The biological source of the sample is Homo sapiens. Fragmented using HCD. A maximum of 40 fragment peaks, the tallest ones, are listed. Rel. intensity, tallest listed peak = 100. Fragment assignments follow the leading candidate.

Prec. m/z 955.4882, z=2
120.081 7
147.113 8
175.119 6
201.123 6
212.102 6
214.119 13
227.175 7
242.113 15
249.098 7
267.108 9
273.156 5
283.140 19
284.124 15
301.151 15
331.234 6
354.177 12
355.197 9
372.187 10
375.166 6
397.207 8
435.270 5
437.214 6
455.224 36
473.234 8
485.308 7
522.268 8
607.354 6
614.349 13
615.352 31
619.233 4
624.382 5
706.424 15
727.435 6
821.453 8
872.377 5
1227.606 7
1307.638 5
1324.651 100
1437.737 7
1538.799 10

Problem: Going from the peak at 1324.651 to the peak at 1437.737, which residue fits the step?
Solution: The gap amounts to 113.086; the matching residue is leucine or isoleucine (L/I) at residue mass 113.084.

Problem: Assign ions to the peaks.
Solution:
1324.651 y11+
455.224 b5-H2O+
283.140 b3-H2O+
301.151 b3+
706.424 y6+
214.119 b2+
354.177 b4-H2O+
1538.799 y13+
372.187 b4+
473.234 b5+
821.453 y7+
120.081 immonium F
1437.737 y12+
1227.606 y10+
201.123 LS internal
607.354 y5+
212.102 PN internal
375.166 PNY internal
175.119 y1+
273.156 a3+
1307.638 y11-NH3+
435.270 y3+
619.233 PNYED internal

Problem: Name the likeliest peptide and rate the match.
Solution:
- [Carbamyl]-GLSATLPNYEDVATFLR (confident, 99%)

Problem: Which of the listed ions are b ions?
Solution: b2, b3, b4 and b5.

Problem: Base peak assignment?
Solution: Ion y11+ is the peak at m/z 1324.651: the last 11 residues (PNYEDVATFLR), charge 1+.